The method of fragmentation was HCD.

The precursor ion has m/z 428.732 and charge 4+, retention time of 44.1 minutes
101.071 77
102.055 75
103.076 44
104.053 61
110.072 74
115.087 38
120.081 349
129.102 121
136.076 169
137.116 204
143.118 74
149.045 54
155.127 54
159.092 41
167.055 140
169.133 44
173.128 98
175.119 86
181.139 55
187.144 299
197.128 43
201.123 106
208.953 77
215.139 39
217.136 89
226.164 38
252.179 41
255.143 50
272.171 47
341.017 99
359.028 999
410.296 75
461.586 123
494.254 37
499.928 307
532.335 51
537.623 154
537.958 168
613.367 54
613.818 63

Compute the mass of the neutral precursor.
Applying (m/z − 1.00728) × 4 yields 1710.899 Da.

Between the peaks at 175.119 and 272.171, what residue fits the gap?
The two peaks differ by 97.052; this matches proline (P), residue mass 97.053.

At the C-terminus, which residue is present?
Arginine, written R.

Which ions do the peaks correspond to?
175.12 = y1+, 272.17 = y2+, 613.82 = y9++, 461.59 = y10+++, 499.93 = y11+++, 537.62 = y12+++, 215.14 = b2+, 255.14 = y2-NH3+, 197.13 = b2-H2O+, 187.14 = a2+, 120.08 = imm(F), 136.08 = imm(Y), 537.96 = y12+++ isotope

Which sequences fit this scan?
TIDRFNNYRLFPR (very strong)

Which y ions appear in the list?
y1, y2, y9, y10, y11 and y12.